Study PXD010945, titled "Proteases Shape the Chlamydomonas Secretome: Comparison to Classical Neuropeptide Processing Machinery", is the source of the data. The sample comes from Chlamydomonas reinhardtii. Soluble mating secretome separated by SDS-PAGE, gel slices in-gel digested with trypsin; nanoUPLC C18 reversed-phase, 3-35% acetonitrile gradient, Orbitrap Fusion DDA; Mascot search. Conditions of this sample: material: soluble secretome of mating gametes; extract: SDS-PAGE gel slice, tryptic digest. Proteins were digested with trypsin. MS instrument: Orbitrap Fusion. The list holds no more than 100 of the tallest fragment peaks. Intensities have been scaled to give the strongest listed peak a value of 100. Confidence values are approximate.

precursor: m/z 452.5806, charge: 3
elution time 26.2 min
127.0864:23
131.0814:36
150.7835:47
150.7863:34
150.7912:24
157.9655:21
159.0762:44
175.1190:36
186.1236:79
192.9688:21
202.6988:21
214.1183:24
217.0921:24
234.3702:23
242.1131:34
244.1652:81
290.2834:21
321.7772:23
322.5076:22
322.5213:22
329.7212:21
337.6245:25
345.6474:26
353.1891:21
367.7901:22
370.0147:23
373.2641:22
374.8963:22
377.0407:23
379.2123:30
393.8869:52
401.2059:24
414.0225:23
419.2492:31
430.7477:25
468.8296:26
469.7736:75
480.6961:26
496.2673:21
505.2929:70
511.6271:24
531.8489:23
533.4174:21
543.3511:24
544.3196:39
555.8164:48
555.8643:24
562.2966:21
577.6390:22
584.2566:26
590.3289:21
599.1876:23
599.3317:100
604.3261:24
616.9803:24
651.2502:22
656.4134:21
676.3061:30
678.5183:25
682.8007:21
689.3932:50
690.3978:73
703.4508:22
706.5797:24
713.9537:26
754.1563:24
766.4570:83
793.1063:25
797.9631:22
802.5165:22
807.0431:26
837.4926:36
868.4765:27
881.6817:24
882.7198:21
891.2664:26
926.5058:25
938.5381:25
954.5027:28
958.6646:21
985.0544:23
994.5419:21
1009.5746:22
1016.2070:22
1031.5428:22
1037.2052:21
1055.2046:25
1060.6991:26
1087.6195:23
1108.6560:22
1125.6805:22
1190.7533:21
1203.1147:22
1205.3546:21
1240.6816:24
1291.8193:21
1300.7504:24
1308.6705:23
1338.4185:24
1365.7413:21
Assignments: 244.1652: y2, 766.4570: y7, 837.4926: y8, 419.2492: y8++, 938.5381: y9, 469.7736: y9++, 1009.5746: y10, 505.2929: y10++, 555.8164: y11++, 599.3317: y12++, 159.0762: b2, 590.3289: y12-H2O++, 131.0814: a2
Top candidate: ASSTATAPRPTAPK - almost certain
Mods: none; Formula: C57H98N18O20; Bond coverage: 7 of 13; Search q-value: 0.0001; Source protein: 1,4-alpha-glucan branching enzyme (CHLRE_10g444700v5, A0A2K3DAR1)